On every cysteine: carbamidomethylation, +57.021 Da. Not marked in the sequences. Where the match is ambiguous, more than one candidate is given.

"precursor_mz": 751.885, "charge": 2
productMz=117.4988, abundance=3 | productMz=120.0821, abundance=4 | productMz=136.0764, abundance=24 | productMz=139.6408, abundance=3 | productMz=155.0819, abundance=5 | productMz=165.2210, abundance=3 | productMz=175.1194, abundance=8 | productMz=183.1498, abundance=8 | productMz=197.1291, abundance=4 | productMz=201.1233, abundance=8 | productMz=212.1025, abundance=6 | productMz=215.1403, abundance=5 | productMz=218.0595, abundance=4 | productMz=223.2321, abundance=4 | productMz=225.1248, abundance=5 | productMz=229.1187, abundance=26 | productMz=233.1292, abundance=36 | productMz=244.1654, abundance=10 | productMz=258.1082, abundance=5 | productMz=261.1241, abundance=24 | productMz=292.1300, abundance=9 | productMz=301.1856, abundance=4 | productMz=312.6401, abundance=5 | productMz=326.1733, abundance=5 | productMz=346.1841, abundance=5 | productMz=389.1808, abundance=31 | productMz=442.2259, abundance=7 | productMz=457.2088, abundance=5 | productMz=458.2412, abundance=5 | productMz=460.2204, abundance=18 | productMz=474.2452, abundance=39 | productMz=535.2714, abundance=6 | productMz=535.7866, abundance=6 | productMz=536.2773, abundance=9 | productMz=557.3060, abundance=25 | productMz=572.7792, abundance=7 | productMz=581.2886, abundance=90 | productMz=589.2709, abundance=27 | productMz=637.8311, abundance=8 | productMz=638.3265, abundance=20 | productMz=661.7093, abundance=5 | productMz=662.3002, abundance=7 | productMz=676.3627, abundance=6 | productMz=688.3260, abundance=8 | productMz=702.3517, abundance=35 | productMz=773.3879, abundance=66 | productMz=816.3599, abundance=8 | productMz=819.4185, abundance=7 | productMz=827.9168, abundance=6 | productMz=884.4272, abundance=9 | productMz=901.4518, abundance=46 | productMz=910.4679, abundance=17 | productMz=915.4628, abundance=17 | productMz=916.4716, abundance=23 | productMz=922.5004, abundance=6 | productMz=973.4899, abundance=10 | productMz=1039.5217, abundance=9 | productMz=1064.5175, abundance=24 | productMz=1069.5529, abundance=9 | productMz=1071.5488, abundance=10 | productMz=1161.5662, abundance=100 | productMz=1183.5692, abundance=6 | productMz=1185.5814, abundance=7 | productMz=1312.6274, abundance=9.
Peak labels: y1 +R at 175.1194; y3 +GN at 346.1841; y4 +Q at 474.2452; y5 +D at 589.2709; y6 +L at 702.3517; y7 +A at 773.3879; y8 +Q at 901.4518; y9 +Y at 1064.5175; y10 +P at 1161.5662; y10++ at 581.2886; y11++ +I at 637.8311; b2 +LD at 229.1187; y8-NH3 at 884.4272; y8-H2O++ at 442.2259; y10-NH3++ at 572.7792; a2 at 201.1233; internal PY-CO at 233.1292; internal PY at 261.1241; internal YQ at 292.1300; internal DIP at 326.1733; internal PYQ at 389.1808; internal PYQA at 460.2204; immonium Y at 136.0764
Best match: LDIPYQALDQGNR - 99%
Theoretical neutral mass: 1501.7525 Da
Intensity explained: 67%
Protein match: Ornithine decarboxylase antizyme 3 (OAZ3, Q9UMX2)
Protein positions: 146-158
Organism: Homo sapiens
Precursor neutral mass: 1501.755 Da
Residues whose order the peaks leave open: L1-D2, G11-N12

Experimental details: This one is from Homo sapiens. Peptide fragmentation: HCD.